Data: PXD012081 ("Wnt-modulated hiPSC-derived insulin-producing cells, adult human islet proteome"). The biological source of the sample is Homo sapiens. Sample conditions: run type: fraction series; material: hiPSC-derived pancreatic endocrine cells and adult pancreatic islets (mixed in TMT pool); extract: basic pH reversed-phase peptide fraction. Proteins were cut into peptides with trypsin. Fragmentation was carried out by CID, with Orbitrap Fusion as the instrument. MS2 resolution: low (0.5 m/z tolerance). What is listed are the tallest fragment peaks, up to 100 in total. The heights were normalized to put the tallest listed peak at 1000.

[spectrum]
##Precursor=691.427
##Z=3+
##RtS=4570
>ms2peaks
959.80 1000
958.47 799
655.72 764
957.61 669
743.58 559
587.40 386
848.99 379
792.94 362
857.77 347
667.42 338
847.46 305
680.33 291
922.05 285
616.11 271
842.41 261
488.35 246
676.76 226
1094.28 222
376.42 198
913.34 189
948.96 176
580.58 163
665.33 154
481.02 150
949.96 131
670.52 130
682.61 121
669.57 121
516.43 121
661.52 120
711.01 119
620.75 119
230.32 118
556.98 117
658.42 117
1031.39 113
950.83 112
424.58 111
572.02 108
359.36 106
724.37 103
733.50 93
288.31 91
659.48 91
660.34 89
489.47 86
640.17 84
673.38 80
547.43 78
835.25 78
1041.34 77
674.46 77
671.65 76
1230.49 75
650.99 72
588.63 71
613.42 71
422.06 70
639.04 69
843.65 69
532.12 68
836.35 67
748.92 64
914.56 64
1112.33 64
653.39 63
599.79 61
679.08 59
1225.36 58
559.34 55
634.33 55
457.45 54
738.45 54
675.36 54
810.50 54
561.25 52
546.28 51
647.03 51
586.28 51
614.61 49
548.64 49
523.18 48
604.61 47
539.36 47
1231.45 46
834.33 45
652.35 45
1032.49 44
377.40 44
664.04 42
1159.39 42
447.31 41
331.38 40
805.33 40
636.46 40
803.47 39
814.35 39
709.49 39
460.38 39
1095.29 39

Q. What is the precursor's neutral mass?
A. Computed: 2071.259 Da. Method: (m/z − 1.00728) × 3.

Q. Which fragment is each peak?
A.
331.38  a1
359.36  b1 or y1-NH3
376.42  y1
377.40  y1 M+1
424.58  y3²⁺
460.38  a2
481.02  y4²⁺
488.35  b2
489.47  b2 M+1
516.43  y5²⁺
556.98  b9²⁺
559.34  a3
580.58  y6²⁺
587.40  b3
616.11  y7²⁺
658.42  a4
661.52  b11-H2O²⁺
665.33  y8²⁺
670.52  b11²⁺
733.50  y2
743.58  y10²⁺ or b5
792.94  y11²⁺
842.41  b6
847.46  y3
848.99  b12²⁺
857.77  y12²⁺

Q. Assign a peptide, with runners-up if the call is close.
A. (+229.16)-EEVVGVAQAINK(+229.16)K(+229.16), near certain

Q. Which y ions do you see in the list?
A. y1, y2, y3, y4, y5, y6, y7, y8, y11 and y12.

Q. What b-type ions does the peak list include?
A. b2, b3, b6, b9, b11 and b12.